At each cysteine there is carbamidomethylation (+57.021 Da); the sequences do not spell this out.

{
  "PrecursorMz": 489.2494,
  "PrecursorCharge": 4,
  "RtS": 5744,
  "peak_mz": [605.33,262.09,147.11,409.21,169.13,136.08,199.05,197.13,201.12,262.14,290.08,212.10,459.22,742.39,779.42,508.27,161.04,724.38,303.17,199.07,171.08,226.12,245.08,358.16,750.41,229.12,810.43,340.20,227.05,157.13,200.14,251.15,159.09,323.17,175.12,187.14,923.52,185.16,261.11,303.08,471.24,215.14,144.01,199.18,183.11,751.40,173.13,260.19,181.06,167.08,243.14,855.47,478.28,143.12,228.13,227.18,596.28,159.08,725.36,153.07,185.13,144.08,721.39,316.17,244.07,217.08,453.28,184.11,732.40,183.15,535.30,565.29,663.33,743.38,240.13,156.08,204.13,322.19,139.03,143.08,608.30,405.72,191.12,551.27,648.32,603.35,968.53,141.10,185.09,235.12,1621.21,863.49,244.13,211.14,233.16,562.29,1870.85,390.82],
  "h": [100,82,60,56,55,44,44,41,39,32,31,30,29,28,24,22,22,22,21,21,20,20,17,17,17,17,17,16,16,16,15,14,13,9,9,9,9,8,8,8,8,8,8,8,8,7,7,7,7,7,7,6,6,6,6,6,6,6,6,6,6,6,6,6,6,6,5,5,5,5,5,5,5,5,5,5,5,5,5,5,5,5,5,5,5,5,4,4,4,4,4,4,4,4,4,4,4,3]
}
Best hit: CEPNKLDELLHPVFDK, probability 99%
Modifications: only the fixed ones
Chemical formula: C87H136N22O27S
Precursor error: +1.0 ppm
Intensity explained: 39%
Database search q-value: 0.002
Observed mass: 1952.968 Da
Annotation: y1 (147.11) | y2-H2O (244.13) | a2 (262.09) | y2 (262.14) | b2 (290.08) | y5^2 (303.17) | int. PNK (340.20) | int. LDE (358.16) | y3 (409.21) | int. PNKL (453.28) | int. PVFD (459.22) | int. LDEL (471.24) | y4 (508.27) | y5 (605.33) | y6-H2O (724.38) | y6-NH3 (725.36) | y6 (742.39) | y7 (855.47)

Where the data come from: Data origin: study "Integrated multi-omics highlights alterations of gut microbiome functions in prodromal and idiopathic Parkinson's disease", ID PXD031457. Sample details: organism: human gut metagenome; material: feces. Protease for the digest: trypsin. The data come from Q Exactive HF.